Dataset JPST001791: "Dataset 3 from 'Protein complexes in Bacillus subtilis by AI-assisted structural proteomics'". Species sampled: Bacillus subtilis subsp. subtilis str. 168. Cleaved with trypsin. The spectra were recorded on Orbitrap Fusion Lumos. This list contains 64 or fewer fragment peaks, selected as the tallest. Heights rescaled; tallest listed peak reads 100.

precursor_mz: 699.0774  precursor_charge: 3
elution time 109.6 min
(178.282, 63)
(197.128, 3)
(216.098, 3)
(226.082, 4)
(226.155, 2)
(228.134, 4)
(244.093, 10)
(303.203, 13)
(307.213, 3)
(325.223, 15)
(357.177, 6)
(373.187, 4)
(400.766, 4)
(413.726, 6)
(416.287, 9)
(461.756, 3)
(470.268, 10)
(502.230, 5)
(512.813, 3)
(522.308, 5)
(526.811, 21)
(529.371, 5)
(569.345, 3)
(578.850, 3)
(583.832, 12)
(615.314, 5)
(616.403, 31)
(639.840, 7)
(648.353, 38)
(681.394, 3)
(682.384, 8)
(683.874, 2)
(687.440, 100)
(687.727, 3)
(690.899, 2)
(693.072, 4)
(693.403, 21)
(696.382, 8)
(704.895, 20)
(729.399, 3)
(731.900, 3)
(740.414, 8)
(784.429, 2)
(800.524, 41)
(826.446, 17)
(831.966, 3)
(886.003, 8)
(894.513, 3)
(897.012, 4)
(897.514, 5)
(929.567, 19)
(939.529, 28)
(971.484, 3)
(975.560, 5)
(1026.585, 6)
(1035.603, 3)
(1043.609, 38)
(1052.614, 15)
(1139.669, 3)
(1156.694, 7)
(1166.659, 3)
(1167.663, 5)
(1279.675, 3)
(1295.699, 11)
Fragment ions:
* 303.203 = y3
* 416.287 = y4
* 529.371 = y5
* 616.403 = y6
* 687.440 = y7
* 800.524 = y8
* 400.766 = y8^2+
* 929.567 = y9
* 1043.609 = y10
* 522.308 = y10^2+
* 1156.694 = y11
* 578.850 = y11^2+
* 886.003 = y16^2+
* 226.155 = b2
* 325.223 = b3
* 569.345 = b5
* 826.446 = b7
* 413.726 = b7^2+
* 939.529 = b8
* 470.268 = b8^2+
* 1052.614 = b9
* 526.811 = b9^2+
* 1166.659 = b10
* 583.832 = b10^2+
* 1295.699 = b11
* 648.353 = b11^2+
* 704.895 = b12^2+
* 740.414 = b13^2+
* 897.012 = b16^2+
* 1026.585 = y10-17
* 1139.669 = y11-17
* 307.213 = b3-18
* 461.756 = b8-17^2+
* 639.840 = b11-17^2+
* 696.382 = b12-17^2+
* 731.900 = b13-17^2+
* 831.966 = b15-17^2+
* 693.072 = prec-18^3+
* 693.403 = prec-17^3+
* 197.128 = int(PV)
* 216.098 = int(NE-28)
* 226.082 = int(NE-18)
* 228.134 = int(LN)
* 244.093 = int(NE)
* 357.177 = int(LNE)
* 373.187 = int(PFQ)
* 502.230 = int(PFQE)
* 615.314 = int(PFQEL)
* 897.514 = b16^2+ iso1
ID: KPVPFQELLNEIASLLGVK [99%]
Elemental formula: C98H163N23O27
Theoretical neutral mass: 2094.2089 Da
Precursor error: +0.7 ppm
Matched intensity: 85%
Cleavages seen: 13 of 18
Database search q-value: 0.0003
Organism: Bacillus subtilis